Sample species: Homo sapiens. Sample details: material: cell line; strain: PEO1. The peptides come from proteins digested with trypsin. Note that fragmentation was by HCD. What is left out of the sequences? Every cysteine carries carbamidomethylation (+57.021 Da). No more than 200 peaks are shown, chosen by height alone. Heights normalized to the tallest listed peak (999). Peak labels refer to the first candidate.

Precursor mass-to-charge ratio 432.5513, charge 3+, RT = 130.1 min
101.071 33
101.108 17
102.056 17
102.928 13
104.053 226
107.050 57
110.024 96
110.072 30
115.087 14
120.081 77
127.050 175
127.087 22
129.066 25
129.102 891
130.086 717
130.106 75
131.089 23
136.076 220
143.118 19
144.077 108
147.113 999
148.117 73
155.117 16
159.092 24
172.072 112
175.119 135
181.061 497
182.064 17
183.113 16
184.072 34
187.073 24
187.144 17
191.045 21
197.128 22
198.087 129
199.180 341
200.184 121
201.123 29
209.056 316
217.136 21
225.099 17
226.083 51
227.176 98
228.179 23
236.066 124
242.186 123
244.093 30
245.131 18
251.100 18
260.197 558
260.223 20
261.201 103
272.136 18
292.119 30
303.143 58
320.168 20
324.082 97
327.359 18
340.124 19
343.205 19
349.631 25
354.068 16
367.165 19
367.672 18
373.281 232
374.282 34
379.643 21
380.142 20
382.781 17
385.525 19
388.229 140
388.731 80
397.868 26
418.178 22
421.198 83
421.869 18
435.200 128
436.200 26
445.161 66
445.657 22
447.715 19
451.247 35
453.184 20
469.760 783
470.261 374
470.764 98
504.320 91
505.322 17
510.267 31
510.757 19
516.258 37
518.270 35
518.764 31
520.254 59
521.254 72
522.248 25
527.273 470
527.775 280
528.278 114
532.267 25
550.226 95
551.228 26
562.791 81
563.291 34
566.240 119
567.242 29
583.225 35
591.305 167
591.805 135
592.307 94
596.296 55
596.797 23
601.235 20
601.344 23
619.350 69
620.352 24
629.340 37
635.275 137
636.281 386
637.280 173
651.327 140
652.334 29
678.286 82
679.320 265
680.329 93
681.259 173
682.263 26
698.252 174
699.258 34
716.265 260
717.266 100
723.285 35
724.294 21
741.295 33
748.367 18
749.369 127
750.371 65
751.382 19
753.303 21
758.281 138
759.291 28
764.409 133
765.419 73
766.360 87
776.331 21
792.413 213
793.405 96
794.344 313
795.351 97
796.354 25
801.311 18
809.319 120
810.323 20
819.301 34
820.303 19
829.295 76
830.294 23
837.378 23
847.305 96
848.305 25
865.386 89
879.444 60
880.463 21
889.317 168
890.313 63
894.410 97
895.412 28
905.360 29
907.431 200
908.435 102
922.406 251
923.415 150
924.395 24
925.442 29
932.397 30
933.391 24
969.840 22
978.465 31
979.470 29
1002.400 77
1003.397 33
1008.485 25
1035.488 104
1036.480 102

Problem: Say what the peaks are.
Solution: 147.11 (y1), 260.20 (y2), 373.28 (y3), 187.14 (y3²⁺), 504.32 (y4), 619.35 (y5), 388.23 (y6²⁺), 469.76 (y7²⁺), 527.27 (y8²⁺), 562.79 (y9²⁺), 591.31 (y10²⁺), 172.07 (b2), 129.10 (y1-H2O), 130.09 (y1-NH3), 242.19 (y2-H2O), 601.34 (y5-H2O), 518.27 (y8-H2O²⁺), 518.76 (y8-NH3²⁺), 225.10 (b3-H2O), 226.08 (b3-NH3), 340.12 (b4-H2O), 905.36 (b8-H2O), 453.18 (b8-H2O²⁺), 144.08 (a2), 244.09 (internal GAD), 435.20 (internal DYR), 516.26 (internal RDMI), 550.23 (internal DYRD), 566.24 (internal YRDM), 101.11 (immonium K), 104.05 (immonium M), 136.08 (immonium Y), 130.11 (y1-H2O isotope), 131.09 (y1-NH3 isotope), 148.12 (y1 isotope), 261.20 (y2 isotope), 374.28 (y3 isotope), 388.73 (y6²⁺ isotope), 436.20 (internal DYR isotope), 470.26 (y7²⁺ isotope), 470.76 (y7²⁺ 2nd isotope), 505.32 (y4 isotope), 527.78 (y8²⁺ isotope), 528.28 (y8²⁺ 2nd isotope), 551.23 (internal DYRD isotope), 563.29 (y9²⁺ isotope), 567.24 (internal YRDM isotope), 591.81 (y10²⁺ isotope), 592.31 (y10²⁺ 2nd isotope), 620.35 (y5 isotope)

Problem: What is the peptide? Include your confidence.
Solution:
1) NGADYRDMILK [99%]

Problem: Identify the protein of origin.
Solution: E3 ubiquitin-protein ligase HUWE1 (HUWE1, Q7Z6Z7), residues 1472 to 1482.

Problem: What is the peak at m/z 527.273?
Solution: The annotation at m/z 527.273 is y8²⁺, which stands for the last 8 residues (DYRDMILK), charge 2+.

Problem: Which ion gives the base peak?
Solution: The signal at m/z 147.113 is annotated y1: the last residue (K), charge 1+.

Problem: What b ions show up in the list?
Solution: b2.